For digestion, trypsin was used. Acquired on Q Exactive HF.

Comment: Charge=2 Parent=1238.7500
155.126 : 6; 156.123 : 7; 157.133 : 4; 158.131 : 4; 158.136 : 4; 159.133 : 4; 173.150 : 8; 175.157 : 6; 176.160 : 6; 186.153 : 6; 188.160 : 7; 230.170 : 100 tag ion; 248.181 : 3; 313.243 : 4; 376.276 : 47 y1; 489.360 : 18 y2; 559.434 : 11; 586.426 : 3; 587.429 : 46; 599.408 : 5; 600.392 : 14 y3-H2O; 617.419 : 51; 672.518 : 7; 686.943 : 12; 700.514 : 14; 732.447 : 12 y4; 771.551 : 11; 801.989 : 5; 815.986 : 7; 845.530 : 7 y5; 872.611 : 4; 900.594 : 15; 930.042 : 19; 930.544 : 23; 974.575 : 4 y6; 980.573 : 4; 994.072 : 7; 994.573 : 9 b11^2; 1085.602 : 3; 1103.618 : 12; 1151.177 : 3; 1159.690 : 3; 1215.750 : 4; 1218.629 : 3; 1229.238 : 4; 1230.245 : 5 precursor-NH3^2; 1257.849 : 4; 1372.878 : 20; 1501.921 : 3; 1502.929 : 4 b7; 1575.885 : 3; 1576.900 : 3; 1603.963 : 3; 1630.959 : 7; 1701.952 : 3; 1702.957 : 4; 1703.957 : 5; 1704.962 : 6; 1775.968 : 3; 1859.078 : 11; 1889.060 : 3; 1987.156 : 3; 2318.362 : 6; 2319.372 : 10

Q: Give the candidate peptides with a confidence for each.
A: (tmt)-WIK(tmt)GDK(tmt)SELNEIK(tmt)
Probability correct: 0.90

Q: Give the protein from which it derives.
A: Peptidyl-prolyl cis-trans isomerase G (Ppig, A2AR02), residues 378 to 390.

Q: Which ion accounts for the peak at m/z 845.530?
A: Ion y5 is the peak at m/z 845.530: the last 5 residues (LNEIK), charge 1+.

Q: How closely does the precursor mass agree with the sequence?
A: We calculate m/z 1238.7509, so the error is -0.7 ppm.

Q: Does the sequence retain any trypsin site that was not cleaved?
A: 2; cleavage was missed after K3 and K6.